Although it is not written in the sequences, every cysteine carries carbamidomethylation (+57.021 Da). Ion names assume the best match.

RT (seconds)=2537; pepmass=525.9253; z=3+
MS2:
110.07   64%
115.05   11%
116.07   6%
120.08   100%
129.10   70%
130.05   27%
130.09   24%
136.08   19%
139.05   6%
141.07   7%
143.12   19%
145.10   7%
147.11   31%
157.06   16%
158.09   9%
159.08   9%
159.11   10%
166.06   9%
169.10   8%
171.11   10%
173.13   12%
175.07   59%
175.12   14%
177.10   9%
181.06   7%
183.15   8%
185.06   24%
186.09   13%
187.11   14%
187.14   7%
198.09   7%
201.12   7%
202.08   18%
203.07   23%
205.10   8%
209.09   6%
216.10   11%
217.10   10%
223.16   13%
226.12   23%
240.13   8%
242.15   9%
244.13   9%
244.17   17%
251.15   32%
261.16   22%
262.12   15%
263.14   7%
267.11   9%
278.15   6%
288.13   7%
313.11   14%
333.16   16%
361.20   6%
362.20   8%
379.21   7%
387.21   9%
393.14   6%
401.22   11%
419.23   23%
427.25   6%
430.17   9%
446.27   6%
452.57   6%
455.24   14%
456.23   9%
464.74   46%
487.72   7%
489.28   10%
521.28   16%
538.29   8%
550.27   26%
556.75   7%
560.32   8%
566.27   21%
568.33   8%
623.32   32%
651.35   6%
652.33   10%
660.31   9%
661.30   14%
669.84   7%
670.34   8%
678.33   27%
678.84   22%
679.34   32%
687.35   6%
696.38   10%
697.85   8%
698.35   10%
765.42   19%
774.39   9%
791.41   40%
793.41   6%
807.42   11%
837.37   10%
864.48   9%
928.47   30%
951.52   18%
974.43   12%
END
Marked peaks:
imm H	110.07
imm F	120.08
y1-H2O	129.10
y1-NH3	130.09
int. GT-H2O	141.07
y1	147.11
int. QG-CO	158.09
int. GT	159.08
a2	175.07
int. GF-CO	177.10
b2-H2O	185.06
int. QG	186.09
int. SQ-H2O	198.09
b2	203.07
int. GF	205.10
int. SQ	216.10
int. IH-CO	223.16
int. LQ	242.15
y2-NH3	244.13
int. IH	251.15
y2	261.16
b3-H2O	313.11
int. QGF	333.16
y3	362.20
int. HLQ	379.21
y7-H2O 2+	387.21
y4-H2O	401.22
y4	419.23
int. GFIH	455.24
y8 2+	464.74
y9 2+	521.28
y5	550.27
y11 2+	623.32
y6-H2O	660.31
y6-NH3	661.30
y6	678.33
y12-NH3 2+	678.84
y12-NH3 2+ iso1	679.34
y12 2+	687.35
y7	791.41
y8	928.47
Likeliest peptide: DSQGFIHLQMGTNK [very high]
Modified residues: none; Molecular formula: C67H106N20O22S; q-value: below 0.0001; Observed mass: 1574.754 Da; Order taken from the database: D1-S2, G4-F5
Probably mixed in: VSVLNDYIK/2 at m/z 525.80, with b2 187.11, y4 538.29, y5 652.33, y7 864.48, y8 951.52

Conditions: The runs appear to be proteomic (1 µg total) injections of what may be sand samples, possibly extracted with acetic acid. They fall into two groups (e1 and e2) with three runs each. Protease used: trypsin. Fragmentation used: HCD.